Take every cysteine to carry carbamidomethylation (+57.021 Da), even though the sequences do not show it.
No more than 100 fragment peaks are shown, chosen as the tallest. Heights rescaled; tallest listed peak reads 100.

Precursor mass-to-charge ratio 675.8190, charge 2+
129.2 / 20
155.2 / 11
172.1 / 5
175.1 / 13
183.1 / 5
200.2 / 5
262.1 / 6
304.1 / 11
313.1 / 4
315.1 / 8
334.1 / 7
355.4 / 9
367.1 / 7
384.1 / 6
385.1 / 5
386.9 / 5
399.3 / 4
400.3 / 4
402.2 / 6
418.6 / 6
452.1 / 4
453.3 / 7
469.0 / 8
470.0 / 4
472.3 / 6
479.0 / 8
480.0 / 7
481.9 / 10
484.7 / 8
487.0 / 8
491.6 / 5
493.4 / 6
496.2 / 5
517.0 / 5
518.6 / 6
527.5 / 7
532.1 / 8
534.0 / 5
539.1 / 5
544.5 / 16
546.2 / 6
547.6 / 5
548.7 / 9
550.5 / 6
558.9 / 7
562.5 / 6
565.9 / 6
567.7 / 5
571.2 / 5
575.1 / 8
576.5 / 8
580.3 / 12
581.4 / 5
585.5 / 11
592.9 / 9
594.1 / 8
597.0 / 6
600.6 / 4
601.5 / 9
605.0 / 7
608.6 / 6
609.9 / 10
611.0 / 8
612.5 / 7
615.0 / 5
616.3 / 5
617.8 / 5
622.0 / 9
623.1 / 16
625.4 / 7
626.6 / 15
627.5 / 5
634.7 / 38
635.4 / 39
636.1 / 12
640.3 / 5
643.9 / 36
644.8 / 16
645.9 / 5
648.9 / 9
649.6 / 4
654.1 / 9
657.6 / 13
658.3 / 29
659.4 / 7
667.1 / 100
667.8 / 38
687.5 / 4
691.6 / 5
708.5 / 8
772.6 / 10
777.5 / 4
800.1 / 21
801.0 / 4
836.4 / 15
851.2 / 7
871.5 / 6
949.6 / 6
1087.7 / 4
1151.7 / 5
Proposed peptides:
- QADSIKQM(+15.99)EER (confidence 99%)
Chemical formula: C53H91N17O22S
Precursor error: -0.8 ppm
Measured neutral mass: 1349.623 Da
Order taken from the database: Q1-A2, M8-E9
Explained peaks: 172.1 a2, 175.1 y1, 183.1 b2-NH3, 200.2 b2, 304.1 y2, 315.1 b3, 384.1 b4-H2O, 402.2 b4, 580.3 y4, 581.4 y4 isotope, 625.4 b6-H2O, 667.1 p-H2O++, 708.5 y5, 836.4 y6

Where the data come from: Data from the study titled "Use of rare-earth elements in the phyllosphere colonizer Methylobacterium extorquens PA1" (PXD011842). The sample derives from Methylorubrum extorquens PA1. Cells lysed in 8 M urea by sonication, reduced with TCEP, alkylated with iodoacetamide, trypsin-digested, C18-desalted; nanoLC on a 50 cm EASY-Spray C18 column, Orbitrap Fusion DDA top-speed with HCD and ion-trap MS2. Sample details: strain: PA1; material: bacterial cells. Digestion protease: trypsin. Fragmentation by HCD; spectra measured on Orbitrap Fusion. Fragment masses are of low resolution, good to about 0.5 m/z.